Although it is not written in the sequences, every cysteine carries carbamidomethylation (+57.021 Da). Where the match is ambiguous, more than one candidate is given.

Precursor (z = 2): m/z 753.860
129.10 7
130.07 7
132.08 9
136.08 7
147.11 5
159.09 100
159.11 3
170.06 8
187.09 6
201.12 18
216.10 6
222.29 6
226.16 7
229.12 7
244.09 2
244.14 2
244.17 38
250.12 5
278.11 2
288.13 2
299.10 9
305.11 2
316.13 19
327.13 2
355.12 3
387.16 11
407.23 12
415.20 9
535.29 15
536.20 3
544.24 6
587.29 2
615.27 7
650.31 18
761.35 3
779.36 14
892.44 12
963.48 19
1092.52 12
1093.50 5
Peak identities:
ion	m/z
y1	147.11
y2	244.17
y3	407.23
y5	535.29
y6	650.31
y7	779.36
y8	892.44
y9	963.48
y10	1092.52
b2	229.12
b3	415.20
b4	544.24
b5	615.27
y1-18	129.10
y2-18	226.16
y7-18	761.35
a2	201.12
a5	587.29
N(+0.98)GA internal	244.09
WE-28 internal	288.13
WE internal	316.13
WEA internal	387.16
imm Y	136.08
imm W	159.09
Proposed peptides:
1. DLWEAIEN(+0.98)GAYPK (0.99)
Formula: C69H99N15O23
Calculated mass: 1505.7038 Da
Cleavages seen: 10 of 12
Source protein: Catalase (SMACR_04557, A0A8S8ZIV8)
Protein's organism: Sordaria macrospora
Observed mass: 1505.705 Da
Order not shown by the fragments: D1-L2, G9-A10

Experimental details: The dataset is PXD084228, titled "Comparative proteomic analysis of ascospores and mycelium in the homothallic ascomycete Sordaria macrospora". Taxonomy: Sordaria macrospora. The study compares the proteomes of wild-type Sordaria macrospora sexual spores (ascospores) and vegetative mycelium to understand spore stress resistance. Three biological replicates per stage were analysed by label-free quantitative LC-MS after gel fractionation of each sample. Mycelium (liquid SWG, 4 days) or ascospores (solid SWG, 9-12 days) ground in liquid nitrogen, lysed; 12% SDS-PAGE lanes cut into 6 slices, in-gel digestion, C18 STAGE tips; nanoLC C18 on Q Exactive HF, data-dependent top-10 HCD. Experimental condition: genotype: wild type; medium: SWG medium. Peptides were produced with trypsin as the protease. Instrument: Q Exactive HF, HCD.